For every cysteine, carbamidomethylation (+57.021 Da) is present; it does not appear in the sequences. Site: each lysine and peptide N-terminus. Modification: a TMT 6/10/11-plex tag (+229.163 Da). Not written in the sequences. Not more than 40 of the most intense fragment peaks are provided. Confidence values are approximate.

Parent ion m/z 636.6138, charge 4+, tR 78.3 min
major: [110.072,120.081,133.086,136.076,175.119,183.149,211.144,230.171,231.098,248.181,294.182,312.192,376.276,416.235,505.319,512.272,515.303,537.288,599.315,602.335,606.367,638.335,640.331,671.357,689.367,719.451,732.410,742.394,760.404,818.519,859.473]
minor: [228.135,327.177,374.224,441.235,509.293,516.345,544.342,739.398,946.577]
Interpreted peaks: 376.28 y1 +K, 505.32 y2 +E, 606.37 y3 +T, 719.45 y4 +I, 818.52 y5 +V, 946.58 y6 +Q, 416.24 b2 +AD, 515.30 b3 +V, 602.34 b4 +S, 689.37 b5 +S, 760.40 b6 +A, 859.47 b7 +V, 671.36 b5-H2O, 742.39 b6-H2O, 732.41 a6, 183.15 internal PL-CO, 211.14 internal PL, 228.14 internal QV, 231.10 internal TE, 294.18 internal PLT-H2O, 312.19 internal PLT, 441.24 internal PLTE, 512.27 internal PLTEA, 640.33 internal PLTEAQ, 230.17 whole tag
Candidate: ADVSSAVPLTEAQVQVITEK
Estimated confidence: 99%
Share of listed intensity explained: 70%
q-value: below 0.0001
Protein: ATP synthase subunit delta (atpH, Q31RF2)
Location: 111-130
Species: Synechococcus elongatus
Residues whose order the peaks leave open: A1-D2, P8-V14

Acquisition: Organism of origin: Synechococcus elongatus PCC 7942 = FACHB-805. Recorded for this sample: strain: PCC 7942; method: TMT labelling, nanoLC-MS/MS Q Exactive HF-X, HCD DDA; mixed conditions: uninduced, 2 h induced, 4 h induced degron system (3 replicates each). Digest: trypsin.